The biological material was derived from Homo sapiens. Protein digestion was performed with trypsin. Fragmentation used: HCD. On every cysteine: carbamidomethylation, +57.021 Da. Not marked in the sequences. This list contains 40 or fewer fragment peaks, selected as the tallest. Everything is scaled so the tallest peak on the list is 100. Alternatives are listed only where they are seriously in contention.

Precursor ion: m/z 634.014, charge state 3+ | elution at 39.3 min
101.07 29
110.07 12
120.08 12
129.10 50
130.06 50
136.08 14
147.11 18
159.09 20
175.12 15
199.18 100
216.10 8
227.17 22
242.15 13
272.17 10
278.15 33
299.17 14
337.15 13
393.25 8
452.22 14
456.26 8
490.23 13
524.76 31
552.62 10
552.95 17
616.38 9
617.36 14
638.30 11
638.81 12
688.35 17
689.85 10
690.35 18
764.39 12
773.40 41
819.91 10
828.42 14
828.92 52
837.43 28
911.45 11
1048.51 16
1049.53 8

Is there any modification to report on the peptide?
Modifications to report: none.

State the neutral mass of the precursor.
With 1.00728 as the proton mass, (m/z − 1.00728) × 3 = 1899.020 Da.

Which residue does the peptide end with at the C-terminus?
Lysine, K.

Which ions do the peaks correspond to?
101.07 imm Q | 110.07 imm H | 129.10 y1-H2O+ | 147.11 y1+ | 199.18 a2+ | 227.17 b2+ | 242.15 int. IQ | 278.15 y2+ | 299.17 int. IQG | 490.23 y4+ | 524.76 y9++ | 638.81 y11++ | 688.35 y12++ | 764.39 y14-H2O++ | 773.40 y14++ | 828.42 y15-H2O++ | 828.92 y15-NH3++ | 837.43 y15++ | 911.45 y8+ | 1048.51 y9+

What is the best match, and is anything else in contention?
LIQGLVLDHGARHPDMK 0.99

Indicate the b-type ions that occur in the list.
b2.

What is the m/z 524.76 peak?
Peak at m/z 524.76, assigned y9++: the last 9 residues (HGARHPDMK), charge 2+.

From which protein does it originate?
T-complex protein 1 subunit zeta-2 (CCT6B, Q92526), residues 206 to 222.